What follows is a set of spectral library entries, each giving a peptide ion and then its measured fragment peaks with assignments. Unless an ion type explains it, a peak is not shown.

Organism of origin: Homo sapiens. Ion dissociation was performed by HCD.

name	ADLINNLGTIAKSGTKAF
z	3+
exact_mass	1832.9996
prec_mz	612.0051
mass/charge  Abund [%]    annotation
120.081      41           Imm-F
159.076      25           a2
166.086      47           y1
187.071      38           b2
200.140      23           int. AK
228.134      30           int. IN
229.093      68           int. NN
237.123      21           y2
272.161      17           a3
300.155      92           b3
342.178      64           int. INN
540.806      17           y11(2+)
597.342      22           y12(2+)
610.320      25           y6
702.883      27           y14-NH3(2+)
711.389      68           y14(2+)
738.417      22           y7
767.928      21           y15(2+)
809.454      46           y8
922.538      31           y9
1023.584     25           y10
1080.606     100          y11
1193.696     20           y12
How sure: almost certain

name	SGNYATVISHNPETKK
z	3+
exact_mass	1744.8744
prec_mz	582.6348
mass/charge  Abund [%]    annotation
117.066      17           a2
129.103      26           y1-H2O
136.076      17           Imm-Y
145.061      31           b2
147.113      14           y1
259.105      43           b3
376.257      15           y3
470.748      18           y8(2+)
527.291      29           y9(2+)
576.826      24           y10(2+)
602.353      34           y5
627.348      66           y11(2+)
653.860      14           y12-H2O(2+)
662.867      100          y12(2+)
716.397      25           y6
744.399      42           y13(2+)
801.421      14           y14(2+)
801.918      19           y14(2+) M+1
853.458      17           y7
940.489      46           y8
1053.575     29           y9
How sure: almost certain

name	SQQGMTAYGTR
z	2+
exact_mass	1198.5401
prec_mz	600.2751
mass/charge  Abund [%]    annotation
101.071      23           Imm-Q
136.075      11           Imm-Y
175.118      19           y1
199.071      14           b2-NH3
216.098      73           b2
327.129      10           b3-NH3
333.188      20           y3
483.728      21           y9-H2O(2+)
496.250      22           y4
567.290      29           y5
668.335      49           y6
799.376      18           y7
856.398      87           y8
967.430      24           y9-NH3
984.457      100          y9
How sure: almost certain